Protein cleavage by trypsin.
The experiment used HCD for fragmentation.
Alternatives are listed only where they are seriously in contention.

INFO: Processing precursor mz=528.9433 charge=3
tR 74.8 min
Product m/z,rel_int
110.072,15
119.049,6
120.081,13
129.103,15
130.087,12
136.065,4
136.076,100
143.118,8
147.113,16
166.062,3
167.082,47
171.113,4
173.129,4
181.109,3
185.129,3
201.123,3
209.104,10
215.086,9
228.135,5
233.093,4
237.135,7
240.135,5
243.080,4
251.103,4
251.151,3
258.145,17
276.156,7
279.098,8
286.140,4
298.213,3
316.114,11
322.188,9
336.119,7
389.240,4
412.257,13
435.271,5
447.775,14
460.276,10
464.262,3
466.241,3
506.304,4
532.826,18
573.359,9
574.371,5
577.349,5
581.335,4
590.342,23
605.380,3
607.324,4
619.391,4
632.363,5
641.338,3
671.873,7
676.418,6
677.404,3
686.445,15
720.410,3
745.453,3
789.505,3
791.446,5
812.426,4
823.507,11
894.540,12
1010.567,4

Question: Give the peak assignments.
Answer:
y(1)	147.113
y(2)	276.156
y(3)	389.240
y(4)	460.276
y(5)	573.359
y(6)	686.445
y(7)	823.507
y(7)^2+	412.257
y(8)	894.540
y(8)^2+	447.775
y(10)^2+	532.826
y(11)^2+	590.342
y(12)^2+	671.873
b(2)	243.080
y(1)-H2O	129.103
y(1)-NH3	130.087
y(2)-H2O	258.145
y(11)-H2O^2+	581.335
a(2)	215.086
internal-GI-CO	143.118
internal-GI	171.113
internal-AH-CO	181.109
internal-IA	185.129
internal-AH	209.104
internal-YD-CO	251.103
internal-HL	251.151
internal-YD	279.098
internal-DGI	286.140
internal-LIA	298.213
internal-IAH	322.188
internal-YDG	336.119
internal-IAHL	435.271
immonium H	110.072
immonium Y	136.076

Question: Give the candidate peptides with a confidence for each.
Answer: [-17.0265]-QMYDGIAHLIALEK
Match probability: 99%
Next best: n/a

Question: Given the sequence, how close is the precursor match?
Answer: A theoretical m/z of 528.9412 puts the error at +4.0 ppm.